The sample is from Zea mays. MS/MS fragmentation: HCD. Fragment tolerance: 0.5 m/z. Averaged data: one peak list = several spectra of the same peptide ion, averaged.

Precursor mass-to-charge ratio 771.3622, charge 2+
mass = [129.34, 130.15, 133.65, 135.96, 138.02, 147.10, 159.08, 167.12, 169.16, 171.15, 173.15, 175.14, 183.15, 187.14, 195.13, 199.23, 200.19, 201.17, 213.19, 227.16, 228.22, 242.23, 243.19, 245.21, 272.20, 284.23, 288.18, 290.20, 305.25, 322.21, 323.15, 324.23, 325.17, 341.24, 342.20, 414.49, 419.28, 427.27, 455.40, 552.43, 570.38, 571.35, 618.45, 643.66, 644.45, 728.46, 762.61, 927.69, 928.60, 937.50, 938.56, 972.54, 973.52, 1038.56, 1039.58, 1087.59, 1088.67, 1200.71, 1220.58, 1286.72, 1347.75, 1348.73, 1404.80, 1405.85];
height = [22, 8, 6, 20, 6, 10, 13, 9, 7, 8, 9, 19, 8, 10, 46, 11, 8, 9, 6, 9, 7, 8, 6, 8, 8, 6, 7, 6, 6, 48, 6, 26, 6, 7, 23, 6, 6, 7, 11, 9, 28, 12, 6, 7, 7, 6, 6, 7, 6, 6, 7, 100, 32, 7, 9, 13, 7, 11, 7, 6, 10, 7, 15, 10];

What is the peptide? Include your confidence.
HGFLDPFYQDFR
How sure: very high

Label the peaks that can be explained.
167.12 -> a2, 175.14 -> y1, 195.13 -> b2, 305.25 -> y2-NH3, 322.21 -> y2, 324.23 -> b3-H2O, 342.20 -> b3, 419.28 -> y3-H2O, 427.27 -> a4, 455.40 -> b4, 552.43 -> b5-H2O, 570.38 -> b5, 571.35 -> b5 isotope, 728.46 -> y5, 762.61 -> precursor-H2O++, 972.54 -> y7, 973.52 -> y7 isotope, 1087.59 -> y8, 1200.71 -> y9, 1220.58 -> b10, 1347.75 -> y10, 1348.73 -> y10 isotope, 1404.80 -> y11, 1405.85 -> y11 isotope

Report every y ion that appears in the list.
y1, y2, y5, y7, y8, y9, y10 and y11.

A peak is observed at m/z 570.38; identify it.
m/z 570.38 represents b5, namely the first 5 residues (HGFLD), charge 1+.

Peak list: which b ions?
b2, b3, b4, b5 and b10.